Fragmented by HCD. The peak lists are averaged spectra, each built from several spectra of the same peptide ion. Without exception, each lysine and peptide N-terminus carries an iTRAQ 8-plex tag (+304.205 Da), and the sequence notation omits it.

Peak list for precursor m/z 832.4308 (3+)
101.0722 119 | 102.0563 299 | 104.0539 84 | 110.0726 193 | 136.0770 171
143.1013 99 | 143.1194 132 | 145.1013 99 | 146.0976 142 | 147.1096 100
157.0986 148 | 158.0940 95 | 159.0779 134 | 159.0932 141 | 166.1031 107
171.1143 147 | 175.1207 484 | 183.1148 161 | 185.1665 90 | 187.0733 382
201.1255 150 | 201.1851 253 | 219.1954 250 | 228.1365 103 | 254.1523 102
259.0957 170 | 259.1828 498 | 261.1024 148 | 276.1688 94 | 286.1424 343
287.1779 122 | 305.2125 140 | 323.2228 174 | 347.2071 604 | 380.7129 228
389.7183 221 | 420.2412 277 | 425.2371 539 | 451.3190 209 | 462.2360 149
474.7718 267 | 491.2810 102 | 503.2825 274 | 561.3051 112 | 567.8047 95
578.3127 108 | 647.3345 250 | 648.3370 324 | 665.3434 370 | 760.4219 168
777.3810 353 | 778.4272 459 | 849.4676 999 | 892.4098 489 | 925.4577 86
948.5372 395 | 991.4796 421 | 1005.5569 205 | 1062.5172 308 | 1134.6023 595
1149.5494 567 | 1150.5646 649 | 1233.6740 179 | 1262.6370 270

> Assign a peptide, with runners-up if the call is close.
DASSIAVGEVISAVDESVDATR
Posterior probability: 0.99

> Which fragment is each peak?
175.1207	y1
276.1688	y2
347.2071	y3
462.2360	y4
561.3051	y5
648.3370	y6
777.3810	y7
892.4098	y8
991.4796	y9
1062.5172	y10
1149.5494	y11
1262.6370	y12
420.2412	b1
491.2810	b2
578.3127	b3
665.3434	b4
778.4272	b5
849.4676	b6
948.5372	b7
1005.5569	b8
1134.6023	b9
1233.6740	b10
158.0940	y1-NH3
647.3345	b4-H2O
760.4219	b5-H2O
143.1194	int. AV-CO
157.0986	int. VG
159.0779	int. AS
171.1143	int. AV
183.1148	int. SI-H2O
187.0733	int. GE
201.1255	int. SI
228.1365	int. AVG
286.1424	int. VGE
102.0563	E immonium
305.2125	tag ion
1150.5646	y11 isotope

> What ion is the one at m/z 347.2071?
Peak m/z 347.2071 -> y3: the last 3 residues (ATR), charge 1+.

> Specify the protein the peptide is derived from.
HTH-type transcriptional regulator IscR (iscR, P0AGK8), residues 70 to 91.

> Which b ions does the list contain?
b1, b2, b3, b4, b5, b6, b7, b8, b9 and b10.